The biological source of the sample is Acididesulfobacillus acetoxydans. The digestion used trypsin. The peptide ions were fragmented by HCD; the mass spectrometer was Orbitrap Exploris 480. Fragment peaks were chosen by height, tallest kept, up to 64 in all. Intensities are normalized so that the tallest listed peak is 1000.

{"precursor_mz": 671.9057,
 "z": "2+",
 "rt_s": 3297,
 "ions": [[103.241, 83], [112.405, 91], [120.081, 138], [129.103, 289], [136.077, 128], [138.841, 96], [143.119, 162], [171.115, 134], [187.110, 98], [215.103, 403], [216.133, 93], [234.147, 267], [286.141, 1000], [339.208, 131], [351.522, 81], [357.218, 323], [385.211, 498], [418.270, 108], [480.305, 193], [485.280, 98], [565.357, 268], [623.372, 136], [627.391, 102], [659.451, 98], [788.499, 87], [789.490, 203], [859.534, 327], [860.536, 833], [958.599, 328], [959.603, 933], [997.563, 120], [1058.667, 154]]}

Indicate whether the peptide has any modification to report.
None to report.

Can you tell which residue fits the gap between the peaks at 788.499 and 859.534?
Here the gap is 71.035, a match for alanine (A) with its residue mass of 71.037.

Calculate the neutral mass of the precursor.
Evaluating 2 × (m/z − 1.00728) gives 1341.797 Da.

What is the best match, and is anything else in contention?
{"VDAVVAELKAISK": "99%"}

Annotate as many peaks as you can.
129.103 = y1-H2O; 143.119 = int. AV-CO; 171.115 = int. AV; 187.110 = a2; 215.103 = b2; 216.133 = y2-H2O; 234.147 = y2; 286.141 = b3; 357.218 = a4; 385.211 = b4; 418.270 = y4; 659.451 = y6; 788.499 = y7; 859.534 = y8; 958.599 = y9

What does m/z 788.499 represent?
mz=788.499; ion=y7; description=the last 7 residues (ELKAISK), charge 1+